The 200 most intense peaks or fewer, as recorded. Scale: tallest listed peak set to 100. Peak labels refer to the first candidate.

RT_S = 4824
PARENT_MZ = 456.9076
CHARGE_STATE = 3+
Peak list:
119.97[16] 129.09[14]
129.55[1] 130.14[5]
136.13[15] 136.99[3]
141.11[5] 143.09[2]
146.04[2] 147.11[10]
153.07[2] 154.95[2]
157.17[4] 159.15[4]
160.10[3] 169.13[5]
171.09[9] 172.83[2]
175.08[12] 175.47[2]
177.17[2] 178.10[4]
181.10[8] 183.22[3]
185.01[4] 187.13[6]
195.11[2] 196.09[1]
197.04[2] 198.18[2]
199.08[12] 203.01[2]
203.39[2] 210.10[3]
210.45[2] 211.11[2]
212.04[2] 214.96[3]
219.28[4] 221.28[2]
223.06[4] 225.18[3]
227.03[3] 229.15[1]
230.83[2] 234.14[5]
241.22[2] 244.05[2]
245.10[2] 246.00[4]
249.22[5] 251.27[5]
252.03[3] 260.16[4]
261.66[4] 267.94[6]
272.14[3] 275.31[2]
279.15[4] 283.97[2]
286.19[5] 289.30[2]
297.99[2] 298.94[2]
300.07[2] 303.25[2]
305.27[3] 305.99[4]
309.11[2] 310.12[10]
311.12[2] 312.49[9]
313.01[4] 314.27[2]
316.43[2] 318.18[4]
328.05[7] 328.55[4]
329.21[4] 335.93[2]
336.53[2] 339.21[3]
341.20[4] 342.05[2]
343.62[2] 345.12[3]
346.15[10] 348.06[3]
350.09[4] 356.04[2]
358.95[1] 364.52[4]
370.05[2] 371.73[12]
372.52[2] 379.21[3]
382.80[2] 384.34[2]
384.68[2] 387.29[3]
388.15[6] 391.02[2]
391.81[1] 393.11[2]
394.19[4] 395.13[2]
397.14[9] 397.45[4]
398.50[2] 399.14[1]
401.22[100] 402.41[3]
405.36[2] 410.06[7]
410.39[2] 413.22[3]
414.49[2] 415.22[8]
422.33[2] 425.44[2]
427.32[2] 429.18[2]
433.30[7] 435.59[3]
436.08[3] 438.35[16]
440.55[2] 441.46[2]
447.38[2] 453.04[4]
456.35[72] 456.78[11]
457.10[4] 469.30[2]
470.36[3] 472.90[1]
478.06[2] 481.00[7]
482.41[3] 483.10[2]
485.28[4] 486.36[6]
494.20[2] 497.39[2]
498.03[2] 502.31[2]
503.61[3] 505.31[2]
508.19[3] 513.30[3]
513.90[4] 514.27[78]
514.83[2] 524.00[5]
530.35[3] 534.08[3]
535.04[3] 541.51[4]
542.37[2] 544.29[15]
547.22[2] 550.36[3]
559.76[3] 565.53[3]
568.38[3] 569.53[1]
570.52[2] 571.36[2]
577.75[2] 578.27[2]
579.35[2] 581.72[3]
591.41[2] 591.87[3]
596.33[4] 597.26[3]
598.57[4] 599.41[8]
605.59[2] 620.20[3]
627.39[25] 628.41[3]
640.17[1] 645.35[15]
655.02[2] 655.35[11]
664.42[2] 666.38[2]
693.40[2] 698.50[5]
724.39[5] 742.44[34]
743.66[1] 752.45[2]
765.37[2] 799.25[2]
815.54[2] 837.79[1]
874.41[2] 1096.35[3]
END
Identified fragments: 119.97 imm F, 129.09 a1 or y1-H2O, 136.13 imm Y, 147.11 y1, 199.08 y3(2+), 286.19 b2, 310.12 y2, 371.73 y6(2+), 397.14 y3, 401.22 b3, 402.41 b3 iso1, 514.27 b4, 544.29 y4, 599.41 a5, 627.39 b5, 628.41 b5 iso1, 645.35 y5, 742.44 y6
Candidate: REDLLPTFSYK [confident]
Modified residues: none; Monoisotopic mass: 1367.7085 Da; Precursor error: -5.5 ppm; Backbone bonds with an ion: 9 of 10; Protein's organism: Prymnesium parvum; Observed mass: 1367.701 Da; Residues the ladder does not order: R1-E2

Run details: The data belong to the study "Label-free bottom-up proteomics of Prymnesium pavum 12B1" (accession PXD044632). Material from Prymnesium parvum was analysed. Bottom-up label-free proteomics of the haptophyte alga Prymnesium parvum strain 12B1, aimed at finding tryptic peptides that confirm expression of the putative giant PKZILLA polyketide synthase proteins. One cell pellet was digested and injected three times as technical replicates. The digesting enzyme was trypsin. Instrument and fragmentation method: Orbitrap Fusion, HCD. Fragment masses are of low resolution, good to about 0.5 m/z.